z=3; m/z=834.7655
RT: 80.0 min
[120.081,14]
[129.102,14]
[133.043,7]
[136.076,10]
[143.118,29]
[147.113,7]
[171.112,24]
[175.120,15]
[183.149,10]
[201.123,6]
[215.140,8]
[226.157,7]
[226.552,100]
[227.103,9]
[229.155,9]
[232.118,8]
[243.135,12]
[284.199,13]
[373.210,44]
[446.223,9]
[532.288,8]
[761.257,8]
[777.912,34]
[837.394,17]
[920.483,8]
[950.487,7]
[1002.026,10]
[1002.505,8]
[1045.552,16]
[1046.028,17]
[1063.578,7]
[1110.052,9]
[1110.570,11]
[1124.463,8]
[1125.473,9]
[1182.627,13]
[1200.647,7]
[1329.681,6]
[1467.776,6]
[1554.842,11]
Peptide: GILESYGLDPKEHLIFTTDPEK
Confidence in the match: 0.50
Other contenders: GLLESYGLDPKEHLIFTTDPEK, probability 0.50
The I/L forms fit the peaks equally well.
Peak assignments for the leading candidate: 120.081 F immonium, 129.102 y1-H2O, 136.076 Y immonium, 143.118 a2, 147.113 y1, 171.112 b2, 215.140 internal LE-CO, 226.157 internal PK, 227.103 internal PE, 243.135 internal LE, 284.199 b3, 373.210 y3, 532.288 y9++, 777.912 y13++, 837.394 y7, 920.483 y16++, 950.487 y8, 1002.026 y17++, 1045.552 y9-H2O, 1063.578 y9, 1110.052 y19++, 1182.627 y10-H2O, 1200.647 y10, 1329.681 y11, 1554.842 y13

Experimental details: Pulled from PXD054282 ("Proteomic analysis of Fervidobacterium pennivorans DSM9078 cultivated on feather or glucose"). Species of origin: Fervidobacterium pennivorans DSM 9078. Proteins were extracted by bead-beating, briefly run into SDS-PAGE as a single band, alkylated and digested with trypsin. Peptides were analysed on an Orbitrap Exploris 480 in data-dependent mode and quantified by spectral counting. Recorded for this sample: strain: DSM 9078; genome: CP003260. Proteolysis was carried out with trypsin. Tandem mass spectra were obtained on Orbitrap Exploris 480.